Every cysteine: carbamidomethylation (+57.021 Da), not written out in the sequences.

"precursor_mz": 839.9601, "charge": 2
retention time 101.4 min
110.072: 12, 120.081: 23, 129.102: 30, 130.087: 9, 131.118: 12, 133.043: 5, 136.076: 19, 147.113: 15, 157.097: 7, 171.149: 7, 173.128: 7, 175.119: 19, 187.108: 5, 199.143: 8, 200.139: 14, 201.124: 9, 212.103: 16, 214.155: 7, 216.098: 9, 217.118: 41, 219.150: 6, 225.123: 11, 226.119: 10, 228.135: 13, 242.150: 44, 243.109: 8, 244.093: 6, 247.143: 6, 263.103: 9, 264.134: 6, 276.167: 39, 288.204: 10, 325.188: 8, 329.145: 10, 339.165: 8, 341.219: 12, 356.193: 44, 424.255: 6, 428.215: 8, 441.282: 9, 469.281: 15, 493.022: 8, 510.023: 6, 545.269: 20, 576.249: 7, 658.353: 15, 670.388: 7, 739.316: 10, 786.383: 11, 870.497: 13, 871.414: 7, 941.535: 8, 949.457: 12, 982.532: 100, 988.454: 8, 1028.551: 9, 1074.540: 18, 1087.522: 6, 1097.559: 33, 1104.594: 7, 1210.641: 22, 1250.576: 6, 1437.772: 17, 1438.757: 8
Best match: IQNLIDPNILGPDTR
Match confidence: almost certain, 99%
Mods: none
Theoretical neutral mass: 1677.9050 Da
Explained intensity: 51%
Bond coverage: 9 of 14
Taxon: Tenebrio molitor
Observed mass: 1677.906 Da
Order not fixed by the main ion series: I1-Q2, P7-I9, G11-D13
Ion assignments: y1 (175.119); int NL-CO (200.139); int PN (212.103); a2 (214.155); b2-NH3 (225.123); int NL (228.135); b2 (242.150); int QN (243.109); y2 (276.167); int PNI (325.188); b3-NH3 (339.165); int NLI (341.219); b3 (356.193); a4 (441.282); b4 (469.281); y5 (545.269); y6 (658.353); y9 (982.532); y10 (1097.559); y11 (1210.641); y13 (1437.772)

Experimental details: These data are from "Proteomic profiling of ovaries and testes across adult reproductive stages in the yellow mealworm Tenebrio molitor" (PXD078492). The biological material was derived from Tenebrio molitor. Experimental condition: material: ovary; time: 1 days post-eclosion. Digest: trypsin. Spectra were recorded on Q Exactive HF using HCD fragmentation.